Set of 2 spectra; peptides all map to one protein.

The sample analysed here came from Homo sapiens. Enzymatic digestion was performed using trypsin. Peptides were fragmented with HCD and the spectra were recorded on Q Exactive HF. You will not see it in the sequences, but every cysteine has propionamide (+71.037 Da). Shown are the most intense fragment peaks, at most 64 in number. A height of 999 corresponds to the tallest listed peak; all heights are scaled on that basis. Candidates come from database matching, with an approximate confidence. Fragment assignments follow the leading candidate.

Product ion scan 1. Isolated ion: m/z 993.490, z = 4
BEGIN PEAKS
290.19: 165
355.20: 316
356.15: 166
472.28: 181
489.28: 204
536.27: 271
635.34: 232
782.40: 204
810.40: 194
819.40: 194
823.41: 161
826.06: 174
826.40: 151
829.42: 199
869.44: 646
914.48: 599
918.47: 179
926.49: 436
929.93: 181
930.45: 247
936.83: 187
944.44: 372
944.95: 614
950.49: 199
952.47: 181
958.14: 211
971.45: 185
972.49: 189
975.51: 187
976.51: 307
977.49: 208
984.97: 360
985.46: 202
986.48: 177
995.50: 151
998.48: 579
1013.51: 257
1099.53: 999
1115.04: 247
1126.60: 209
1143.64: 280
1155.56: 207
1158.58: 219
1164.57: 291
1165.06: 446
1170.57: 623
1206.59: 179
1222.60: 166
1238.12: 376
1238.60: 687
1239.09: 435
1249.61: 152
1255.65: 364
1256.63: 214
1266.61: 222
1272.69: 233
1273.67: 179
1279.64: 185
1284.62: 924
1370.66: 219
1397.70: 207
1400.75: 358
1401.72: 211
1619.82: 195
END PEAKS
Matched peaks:
m/z 536.27: y4
m/z 635.34: y5
m/z 869.44: y7
m/z 998.48: y8
m/z 1099.53: y9
m/z 1170.57: y10
m/z 1284.62: y11
m/z 1397.70: y12
m/z 472.28: b4
m/z 926.49: b8
m/z 1013.51: b9
m/z 1126.60: b10
m/z 1255.65: b11
m/z 1370.66: b12
m/z 929.93: b17^2
m/z 986.48: b18^2
m/z 1115.04: b20^2
m/z 1164.57: b21^2
m/z 958.14: b26^3
m/z 355.20: y3-18
m/z 1266.61: y11-18
m/z 995.50: b9-18
m/z 1238.60: b11-17
m/z 1155.56: b21-18^2
m/z 977.49: parent-64^4
m/z 356.15: internal-EPE
Assignment: LKTEPEEVSIEDSAQSDLKEVM(+15.99)VLNATESFVYEPK
Certainty: near certain
Lower-ranked matches: none in contention

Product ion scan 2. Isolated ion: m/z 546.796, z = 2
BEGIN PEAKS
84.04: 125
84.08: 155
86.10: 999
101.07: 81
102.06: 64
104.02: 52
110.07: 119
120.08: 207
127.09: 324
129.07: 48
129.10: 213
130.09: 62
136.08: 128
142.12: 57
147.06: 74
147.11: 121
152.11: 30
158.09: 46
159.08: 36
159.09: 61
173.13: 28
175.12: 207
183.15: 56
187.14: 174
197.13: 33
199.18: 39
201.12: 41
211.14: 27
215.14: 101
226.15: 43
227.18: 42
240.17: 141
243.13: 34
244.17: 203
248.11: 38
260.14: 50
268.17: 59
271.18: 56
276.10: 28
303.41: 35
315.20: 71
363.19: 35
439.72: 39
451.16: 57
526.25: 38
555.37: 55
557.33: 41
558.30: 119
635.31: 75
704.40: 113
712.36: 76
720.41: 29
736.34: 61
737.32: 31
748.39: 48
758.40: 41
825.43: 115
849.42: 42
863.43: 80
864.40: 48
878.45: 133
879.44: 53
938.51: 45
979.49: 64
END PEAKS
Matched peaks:
m/z 147.11: y1
m/z 244.17: y2
m/z 315.20: y3
m/z 557.33: y5
m/z 704.40: y6
m/z 439.72: y7^2
m/z 979.49: y8
m/z 215.14: b2
m/z 849.42: b7
m/z 129.10: y1-18
m/z 130.09: y1-17
m/z 226.15: y2-18
m/z 197.13: b2-18
m/z 187.14: a2
m/z 243.13: internal-EL
m/z 248.11: internal-TC-28
m/z 276.10: internal-TC
m/z 451.16: internal-CFE
m/z 84.04: Imm-E-18
m/z 84.08: Imm-K-17
m/z 86.10: Imm-L/I
m/z 102.06: Imm-E
m/z 120.08: Imm-F
Assignment: LTCFELAPK
Certainty: near certain
Lower-ranked matches: none in contention

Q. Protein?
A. Gamma-interferon-inducible protein 16 (IFI16, Q16666).

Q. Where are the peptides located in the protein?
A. LKTEPEEVSIEDSAQSDLKEVMVLNATESFVYEPK (560-594), LTCFELAPK (735-743).

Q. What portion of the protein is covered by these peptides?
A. 44 out of 785 residues (6%).